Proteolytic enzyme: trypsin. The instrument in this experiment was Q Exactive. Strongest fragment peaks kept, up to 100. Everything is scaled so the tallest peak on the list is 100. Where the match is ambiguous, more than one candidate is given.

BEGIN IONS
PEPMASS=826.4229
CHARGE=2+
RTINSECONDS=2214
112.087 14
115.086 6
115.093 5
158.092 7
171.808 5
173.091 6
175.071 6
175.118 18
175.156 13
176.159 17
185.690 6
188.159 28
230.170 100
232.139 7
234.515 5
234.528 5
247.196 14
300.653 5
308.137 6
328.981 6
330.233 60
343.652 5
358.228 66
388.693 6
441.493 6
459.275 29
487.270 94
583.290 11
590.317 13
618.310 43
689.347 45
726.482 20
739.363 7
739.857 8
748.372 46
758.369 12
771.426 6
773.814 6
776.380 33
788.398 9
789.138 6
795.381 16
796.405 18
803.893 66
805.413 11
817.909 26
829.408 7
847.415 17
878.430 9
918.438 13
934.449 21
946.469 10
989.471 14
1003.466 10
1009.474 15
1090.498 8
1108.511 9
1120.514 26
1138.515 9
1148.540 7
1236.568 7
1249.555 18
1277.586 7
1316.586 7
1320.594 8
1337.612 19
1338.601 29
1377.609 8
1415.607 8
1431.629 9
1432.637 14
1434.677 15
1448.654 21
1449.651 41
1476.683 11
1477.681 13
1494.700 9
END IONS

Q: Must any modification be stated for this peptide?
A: Yes, report a TMT 6/10/11-plex tag on the N-terminus and dimethylation on R11.

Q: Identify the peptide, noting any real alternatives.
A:
#1 [TMT6plex]-QEMASASSSQR[Dimethyl]GR	very likely, 90%

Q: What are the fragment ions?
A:
mz,ion
112.09,Imm-R-NH3
158.09,y(1)-NH3
175.07,int(SS)
175.12,y(1)
230.17,whole tag
232.14,y(2)
330.23,a(1)
358.23,b(1)
459.28,a(2)
487.27,b(2)
583.29,y(11)(2+)
590.32,a(3)
618.31,b(3)
689.35,b(4)
739.36,b(12)(2+)
758.37,b(5)-H2O
776.38,b(5)
788.40,y(7)-NH3
817.91,precursor-NH3(2+)
829.41,b(6)-H2O
847.42,b(6)
934.45,b(7)
946.47,y(9)-NH3
1003.47,b(8)-H2O
1090.50,b(9)-H2O
1108.51,b(9)
1148.54,y(11)-NH3
1236.57,b(10)
1277.59,y(12)-NH3

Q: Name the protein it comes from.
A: Heterogeneous nuclear ribonucleoprotein A1 (HNRNPA1, P09651), residues 184 to 196; number of other genes with the same peptide: 2.

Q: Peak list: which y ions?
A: y1, y2 and y11.

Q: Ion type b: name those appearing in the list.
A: b1, b2, b3, b4, b5, b6, b7, b9, b10 and b12.

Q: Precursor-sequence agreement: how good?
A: Expected m/z 826.4228; deviation +0.1 ppm.